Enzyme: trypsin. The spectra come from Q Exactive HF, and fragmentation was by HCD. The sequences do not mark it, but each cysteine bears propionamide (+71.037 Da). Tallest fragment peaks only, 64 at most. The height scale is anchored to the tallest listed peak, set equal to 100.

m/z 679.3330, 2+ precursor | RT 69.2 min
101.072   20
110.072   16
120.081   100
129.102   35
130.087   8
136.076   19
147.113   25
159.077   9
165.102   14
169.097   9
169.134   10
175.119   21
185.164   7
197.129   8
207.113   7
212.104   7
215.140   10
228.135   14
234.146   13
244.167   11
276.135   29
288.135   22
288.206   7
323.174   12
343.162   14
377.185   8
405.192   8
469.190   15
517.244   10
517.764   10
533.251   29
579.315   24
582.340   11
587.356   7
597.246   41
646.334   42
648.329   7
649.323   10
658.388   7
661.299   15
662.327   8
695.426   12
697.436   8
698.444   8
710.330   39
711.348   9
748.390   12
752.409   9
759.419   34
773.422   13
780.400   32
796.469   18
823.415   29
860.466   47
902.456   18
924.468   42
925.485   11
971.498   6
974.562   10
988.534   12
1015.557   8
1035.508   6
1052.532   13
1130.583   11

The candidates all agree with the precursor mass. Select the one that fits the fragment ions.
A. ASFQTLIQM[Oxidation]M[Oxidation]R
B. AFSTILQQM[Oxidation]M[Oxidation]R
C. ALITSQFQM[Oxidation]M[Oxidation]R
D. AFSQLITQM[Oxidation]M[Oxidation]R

Answer: A

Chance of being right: 99%
Fragment assignments:
immonium F	120.081
y7-64	860.466
y7	924.468
y5-64	646.334
y4	597.246
y5	710.330
y6-64	759.419
y6	823.415
y4-64	533.251
b3-18	288.135
y1	175.119
immonium Q	101.072
y3	469.190
y8	1052.532
b5-18	517.244
y8-18^2	517.764
b2	159.077
y3-64	405.192
internal-FQT	377.185
b6	648.329
y8-17	1035.508